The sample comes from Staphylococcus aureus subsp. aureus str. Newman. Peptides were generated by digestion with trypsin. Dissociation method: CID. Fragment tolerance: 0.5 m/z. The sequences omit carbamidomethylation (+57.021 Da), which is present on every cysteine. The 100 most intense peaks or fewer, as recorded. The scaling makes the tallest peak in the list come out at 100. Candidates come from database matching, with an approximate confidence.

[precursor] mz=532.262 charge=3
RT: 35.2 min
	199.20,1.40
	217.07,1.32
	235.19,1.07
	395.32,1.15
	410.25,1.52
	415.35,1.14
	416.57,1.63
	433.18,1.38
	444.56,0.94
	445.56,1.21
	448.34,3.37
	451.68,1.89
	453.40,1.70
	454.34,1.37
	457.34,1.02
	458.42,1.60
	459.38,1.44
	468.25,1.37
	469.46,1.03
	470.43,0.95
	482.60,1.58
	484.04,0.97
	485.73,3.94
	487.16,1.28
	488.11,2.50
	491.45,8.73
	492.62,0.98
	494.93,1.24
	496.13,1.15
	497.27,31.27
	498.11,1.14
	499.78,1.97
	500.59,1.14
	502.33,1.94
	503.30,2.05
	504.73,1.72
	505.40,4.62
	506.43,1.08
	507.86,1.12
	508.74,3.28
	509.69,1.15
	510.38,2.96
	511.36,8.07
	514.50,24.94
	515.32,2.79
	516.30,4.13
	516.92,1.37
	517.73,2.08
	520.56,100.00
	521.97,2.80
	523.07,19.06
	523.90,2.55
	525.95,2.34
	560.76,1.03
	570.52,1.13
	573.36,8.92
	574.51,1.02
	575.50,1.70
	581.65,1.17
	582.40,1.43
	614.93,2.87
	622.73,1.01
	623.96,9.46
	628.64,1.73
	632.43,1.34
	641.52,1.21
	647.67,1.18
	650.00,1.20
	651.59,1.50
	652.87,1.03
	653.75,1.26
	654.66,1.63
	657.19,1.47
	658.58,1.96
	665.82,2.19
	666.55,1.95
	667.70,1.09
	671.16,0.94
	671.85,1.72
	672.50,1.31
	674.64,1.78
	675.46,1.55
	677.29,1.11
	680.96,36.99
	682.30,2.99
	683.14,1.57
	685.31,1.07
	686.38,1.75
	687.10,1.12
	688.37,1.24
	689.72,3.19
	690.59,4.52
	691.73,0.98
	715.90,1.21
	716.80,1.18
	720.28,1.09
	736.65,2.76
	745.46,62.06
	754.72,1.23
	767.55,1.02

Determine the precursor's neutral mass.
1593.764 Da. Working: subtract the proton mass 1.00728 from the m/z, then multiply by 3.

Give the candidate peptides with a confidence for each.
FVKREELGGETNES
ID confidence: confident, 98%

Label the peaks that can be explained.
491.45 b13-H2O+++; 497.27 b13+++; 508.74 b9++; 514.50 b4-NH3+; 515.32 b4-NH3+ M+1; 573.36 b10++; 614.93 b11-H2O++; 623.96 b11++; 680.96 b12++; 745.46 b13++

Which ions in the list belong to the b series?
b9, b10, b11, b12 and b13.